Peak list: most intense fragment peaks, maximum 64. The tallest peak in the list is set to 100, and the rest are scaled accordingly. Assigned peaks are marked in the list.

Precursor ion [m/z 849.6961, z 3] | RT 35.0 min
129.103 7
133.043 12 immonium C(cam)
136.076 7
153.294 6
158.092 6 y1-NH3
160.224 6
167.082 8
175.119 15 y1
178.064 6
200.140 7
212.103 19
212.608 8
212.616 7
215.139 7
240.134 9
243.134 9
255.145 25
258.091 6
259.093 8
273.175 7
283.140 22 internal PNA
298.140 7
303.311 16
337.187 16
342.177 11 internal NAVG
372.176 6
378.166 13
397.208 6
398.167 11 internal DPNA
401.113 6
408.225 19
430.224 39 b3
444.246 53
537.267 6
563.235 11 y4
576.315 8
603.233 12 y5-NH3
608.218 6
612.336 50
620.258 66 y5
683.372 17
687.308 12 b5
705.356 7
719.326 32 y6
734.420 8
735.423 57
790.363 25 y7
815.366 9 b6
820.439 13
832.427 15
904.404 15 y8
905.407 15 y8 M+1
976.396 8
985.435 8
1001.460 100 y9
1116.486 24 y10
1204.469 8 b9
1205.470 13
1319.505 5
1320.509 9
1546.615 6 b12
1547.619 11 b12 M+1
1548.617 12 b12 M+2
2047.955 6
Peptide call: LC(cam)RPC(cam)QC(cam)NDNIDPNAVGNC(cam)NR
Confidence: firm
Not ruled out: none close
Chemical formula: C97H159N37O36S4
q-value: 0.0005
Order taken from the database: L1-R3, P4-C5, C7-D9, N10-I11, N18-N20

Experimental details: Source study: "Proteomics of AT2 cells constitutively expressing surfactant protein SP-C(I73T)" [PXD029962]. Organism of origin: Mus musculus. Experimental condition: strain: C57BL/6J; material: isolated lung alveolar type 2 cells; genotype: wild type (WT/CreERT). Digestion: trypsin. Fragment spectra were generated by HCD and measured on Q Exactive HF.